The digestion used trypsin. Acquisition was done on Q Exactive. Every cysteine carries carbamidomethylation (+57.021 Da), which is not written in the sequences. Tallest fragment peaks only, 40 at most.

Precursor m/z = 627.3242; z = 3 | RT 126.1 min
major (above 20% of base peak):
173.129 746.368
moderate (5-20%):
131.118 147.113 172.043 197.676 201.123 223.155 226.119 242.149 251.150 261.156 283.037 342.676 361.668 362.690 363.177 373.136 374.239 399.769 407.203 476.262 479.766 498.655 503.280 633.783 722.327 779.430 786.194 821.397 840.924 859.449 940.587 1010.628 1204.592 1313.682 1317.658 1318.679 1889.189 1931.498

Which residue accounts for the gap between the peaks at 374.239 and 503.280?
The gap is 129.041, which matches glutamate (E), residue mass 129.043.

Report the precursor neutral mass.
That works out to 1878.951 Da: (m/z − 1.00728) × 3.

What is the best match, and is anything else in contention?
TVPQHIMDVINEELNK (99%)

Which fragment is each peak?
147.11 -> y1, 261.16 -> y2, 374.24 -> y3, 503.28 -> y4, 746.37 -> y6, 859.45 -> y7, 479.77 -> y8^2, 1204.59 -> y10, 1317.66 -> y11, 201.12 -> b2, 173.13 -> a2, 223.16 -> internal HI-28, 226.12 -> internal PQ, 251.15 -> internal HI, 363.18 -> internal PQH, 373.14 -> internal NEE, 476.26 -> internal PQHI, 722.33 -> internal PQHIMD

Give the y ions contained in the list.
y1, y2, y3, y4, y6, y7, y8, y10 and y11.

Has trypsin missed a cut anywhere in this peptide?
The peptide contains none.

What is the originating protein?
endopeptidase La (LONP1, A0A671UXJ5), residues 488 to 503.